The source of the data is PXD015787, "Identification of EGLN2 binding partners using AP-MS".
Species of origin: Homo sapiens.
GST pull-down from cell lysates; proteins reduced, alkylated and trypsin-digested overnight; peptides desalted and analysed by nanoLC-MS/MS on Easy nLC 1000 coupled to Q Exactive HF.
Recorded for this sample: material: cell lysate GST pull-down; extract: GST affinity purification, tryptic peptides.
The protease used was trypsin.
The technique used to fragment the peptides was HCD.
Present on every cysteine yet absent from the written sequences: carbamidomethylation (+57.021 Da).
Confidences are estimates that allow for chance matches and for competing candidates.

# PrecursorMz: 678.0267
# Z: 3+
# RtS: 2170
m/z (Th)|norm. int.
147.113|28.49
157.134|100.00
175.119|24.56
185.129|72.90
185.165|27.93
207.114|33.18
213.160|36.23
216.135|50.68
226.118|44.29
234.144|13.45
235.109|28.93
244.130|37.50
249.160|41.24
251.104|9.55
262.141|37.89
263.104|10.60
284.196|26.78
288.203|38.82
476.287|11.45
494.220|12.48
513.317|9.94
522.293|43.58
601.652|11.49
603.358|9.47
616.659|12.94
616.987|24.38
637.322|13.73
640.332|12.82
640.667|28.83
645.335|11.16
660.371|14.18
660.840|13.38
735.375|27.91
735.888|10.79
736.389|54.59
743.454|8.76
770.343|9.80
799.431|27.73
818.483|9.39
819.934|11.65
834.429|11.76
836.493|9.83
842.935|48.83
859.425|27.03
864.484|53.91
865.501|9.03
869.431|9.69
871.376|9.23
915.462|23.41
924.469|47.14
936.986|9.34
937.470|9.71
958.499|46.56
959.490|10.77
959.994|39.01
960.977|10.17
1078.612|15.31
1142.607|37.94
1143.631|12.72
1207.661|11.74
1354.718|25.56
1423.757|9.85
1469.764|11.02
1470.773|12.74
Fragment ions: 147.11 [y(1)] | 262.14 [y(2)] | 522.29 [y(4)] | 637.32 [y(5)] | 736.39 [y(6)] | 864.48 [y(7)] | 1078.61 [y(9)] | 1207.66 [y(10)] | 1354.72 [y(11)] | 1469.76 [y(12)] | 735.38 [y(12)^2+] | 799.43 [y(13)^2+] | 842.94 [y(14)^2+] | 924.47 [y(15)^2+] | 959.99 [y(16)^2+] | 185.13 [b(2)] | 244.13 [y(2)-H2O] | 834.43 [y(14)-NH3^2+] | 915.46 [y(15)-H2O^2+] | 640.33 [b(11)-NH3^2+] | 157.13 [a(2)] | 207.11 [AY-CO internal] | 216.14 [SK internal] | 235.11 [AY internal] | 251.10 [YS internal] | 263.10 [DF internal] | 1470.77 [y(12) M+1]
First choice: IAYSKDFETLKVDFLS(fo)K
Confidence in the match: high, 90%
Modified residues: formylation on S16
Elemental formula: C95H146N20O29
Monoisotopic mass: 2031.0565 Da
Share of listed intensity explained: 57%
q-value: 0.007
From protein: Glutathione S-transferase class-mu 26 kDa isozyme (P08515)
Position in protein: 109-125
Organism: Schistosoma japonicum